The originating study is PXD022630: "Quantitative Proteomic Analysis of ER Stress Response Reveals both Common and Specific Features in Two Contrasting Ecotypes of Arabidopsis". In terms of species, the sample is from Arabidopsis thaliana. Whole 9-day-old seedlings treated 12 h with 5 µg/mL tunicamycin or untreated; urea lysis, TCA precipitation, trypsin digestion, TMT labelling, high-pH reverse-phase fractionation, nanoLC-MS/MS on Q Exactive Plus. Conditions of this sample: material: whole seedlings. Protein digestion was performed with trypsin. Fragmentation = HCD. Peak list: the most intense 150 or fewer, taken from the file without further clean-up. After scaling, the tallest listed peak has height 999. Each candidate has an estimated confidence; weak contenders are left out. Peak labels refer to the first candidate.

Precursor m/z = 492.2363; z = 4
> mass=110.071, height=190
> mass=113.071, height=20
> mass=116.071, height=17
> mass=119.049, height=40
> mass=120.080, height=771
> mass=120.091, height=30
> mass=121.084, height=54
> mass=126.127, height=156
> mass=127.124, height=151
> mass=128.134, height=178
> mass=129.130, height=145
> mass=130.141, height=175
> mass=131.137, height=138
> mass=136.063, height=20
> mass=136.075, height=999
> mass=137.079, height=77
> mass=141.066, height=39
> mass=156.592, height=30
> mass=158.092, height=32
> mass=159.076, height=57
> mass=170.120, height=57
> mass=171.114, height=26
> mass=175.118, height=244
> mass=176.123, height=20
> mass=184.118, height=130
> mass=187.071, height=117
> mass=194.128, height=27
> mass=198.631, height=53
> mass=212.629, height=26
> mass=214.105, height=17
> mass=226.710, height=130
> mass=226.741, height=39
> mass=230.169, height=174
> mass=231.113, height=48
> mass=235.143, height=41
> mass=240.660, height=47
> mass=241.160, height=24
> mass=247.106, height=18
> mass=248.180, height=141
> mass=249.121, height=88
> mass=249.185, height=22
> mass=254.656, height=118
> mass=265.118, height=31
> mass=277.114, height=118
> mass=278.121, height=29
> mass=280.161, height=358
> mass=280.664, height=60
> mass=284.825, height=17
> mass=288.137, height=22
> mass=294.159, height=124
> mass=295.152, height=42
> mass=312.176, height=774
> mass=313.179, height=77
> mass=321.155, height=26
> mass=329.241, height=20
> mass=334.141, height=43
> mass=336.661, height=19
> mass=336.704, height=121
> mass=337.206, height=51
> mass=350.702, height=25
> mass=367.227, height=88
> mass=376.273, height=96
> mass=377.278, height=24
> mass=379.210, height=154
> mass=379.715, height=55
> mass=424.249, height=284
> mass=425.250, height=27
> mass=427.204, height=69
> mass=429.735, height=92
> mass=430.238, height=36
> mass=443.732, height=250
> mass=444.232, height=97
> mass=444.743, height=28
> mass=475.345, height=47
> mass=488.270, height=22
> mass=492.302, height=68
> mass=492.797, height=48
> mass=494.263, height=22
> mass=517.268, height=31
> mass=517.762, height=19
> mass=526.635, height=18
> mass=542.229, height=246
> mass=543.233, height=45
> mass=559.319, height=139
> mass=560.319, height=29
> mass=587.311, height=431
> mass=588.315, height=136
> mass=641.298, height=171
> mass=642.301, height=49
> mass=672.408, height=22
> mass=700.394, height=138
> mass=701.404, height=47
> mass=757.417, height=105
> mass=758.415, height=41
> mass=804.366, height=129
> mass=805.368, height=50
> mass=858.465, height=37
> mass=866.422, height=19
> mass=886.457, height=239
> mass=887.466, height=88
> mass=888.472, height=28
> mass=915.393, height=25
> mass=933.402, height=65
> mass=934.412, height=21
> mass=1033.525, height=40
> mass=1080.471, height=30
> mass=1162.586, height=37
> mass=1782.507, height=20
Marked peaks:
| m/z | ion |
|---|---|
| 175.12 | y1 +R |
| 312.18 | y2 +H |
| 156.59 | y2 2+ |
| 427.20 | y3 +D |
| 214.11 | y3 2+ |
| 542.23 | y4 +D |
| 641.30 | y5 +V |
| 321.16 | y5 2+ |
| 804.37 | y6 +Y |
| 933.40 | y7 +E |
| 1080.47 | y8 +F |
| 367.23 | b1 +[TMT6plex]-H |
| 184.12 | b1 2+ |
| 424.25 | b2 +G |
| 212.63 | b2 2+ |
| 587.31 | b3 +Y |
| 294.16 | b3 2+ |
| 700.39 | b4 +I |
| 350.70 | b4 2+ |
| 757.42 | b5 +G |
| 379.21 | b5 2+ |
| 886.46 | b6 +E |
| 443.73 | b6 2+ |
| 1033.53 | b7 +F |
| 517.27 | b7 2+ |
| 158.09 | y1-NH3 |
| 295.15 | y2-NH3 |
| 915.39 | y7-H2O |
| 559.32 | a3 |
| 672.41 | a4 |
| 858.47 | a6 |
| 159.08 | int(GE-CO) |
| 171.11 | int(IG) |
| 187.07 | int(GE) |
| 249.12 | int(EF-CO) |
| 277.11 | int(EF) |
| 334.14 | int(GEF) |
| 110.07 | imm H |
| 120.08 | imm F |
| 136.08 | imm Y |
| 230.17 | tag ion |
| 126.13 | reporter |
| 127.12 | reporter |
| 128.13 | reporter |
| 129.13 | reporter |
| 130.14 | reporter |
| 131.14 | reporter |
| 121.08 | imm F isotope |
| 137.08 | imm Y isotope |
| 176.12 | y1 isotope |
| 278.12 | int(EF) isotope |
| 313.18 | y2 isotope |
| 379.72 | b5 2+ isotope |
| 425.25 | b2 isotope |
| 444.23 | b6 2+ isotope |
| 517.76 | b7 2+ isotope |
| 543.23 | y4 isotope |
| 560.32 | a3 isotope |
| 588.32 | b3 isotope |
| 642.30 | y5 isotope |
| 701.40 | b4 isotope |
| 758.42 | b5 isotope |
| 805.37 | y6 isotope |
| 887.47 | b6 isotope |
| 888.47 | b6 2nd isotope |
| 934.41 | y7 isotope |
Putative peptide: [TMT6plex]-HGYIGEFEYVDDHR
Conf.: confident, 99%
Precursor error: -3.0 ppm
Matched intensity: 80%
Bond coverage: 13 of 13
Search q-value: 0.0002